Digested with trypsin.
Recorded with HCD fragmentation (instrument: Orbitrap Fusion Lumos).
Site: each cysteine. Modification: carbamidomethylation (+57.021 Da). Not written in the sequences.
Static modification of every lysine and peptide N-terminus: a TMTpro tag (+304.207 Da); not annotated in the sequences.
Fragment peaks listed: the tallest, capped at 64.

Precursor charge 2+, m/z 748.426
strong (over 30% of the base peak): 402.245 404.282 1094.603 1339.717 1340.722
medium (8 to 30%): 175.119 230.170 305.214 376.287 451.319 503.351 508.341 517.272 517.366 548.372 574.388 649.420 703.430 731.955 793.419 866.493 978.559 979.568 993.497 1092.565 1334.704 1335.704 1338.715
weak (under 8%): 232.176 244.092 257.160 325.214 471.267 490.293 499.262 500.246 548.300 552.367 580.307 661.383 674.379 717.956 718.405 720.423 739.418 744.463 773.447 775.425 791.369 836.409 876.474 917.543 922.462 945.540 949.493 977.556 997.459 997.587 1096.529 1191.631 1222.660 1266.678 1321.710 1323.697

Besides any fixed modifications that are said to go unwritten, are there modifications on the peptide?
Yes. What should be reported: deamidation on N7.

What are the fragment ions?
y1 175.119
internal-N[+0.9840]GA 244.092
y2-17 257.160
whole tag 305.214
a1 376.287
y4 402.245
b1 404.282
y5-17 500.246
b2 503.351
y5 517.272
b3 574.388
b4 703.430
precursor-18^2+ 739.418
y7 793.419
b5 866.493
y8 922.462
b6 979.568
y9 993.497
y10 1092.565
b7 1094.603
b9 1222.660

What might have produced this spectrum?
1) VVAEYLN[+0.9840]GAVR 0.99

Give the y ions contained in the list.
y1, y4, y5, y7, y8, y9 and y10.

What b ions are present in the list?
b1, b2, b3, b4, b5, b6, b7 and b9.

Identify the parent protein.
Large ribosomal subunit protein mL43 (MRPL43, Q8N983), residues 75 to 85.

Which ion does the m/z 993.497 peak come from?
m/z 993.497 is assigned as y9, that is, the last 9 residues (AEYLNGAVR), charge 1+.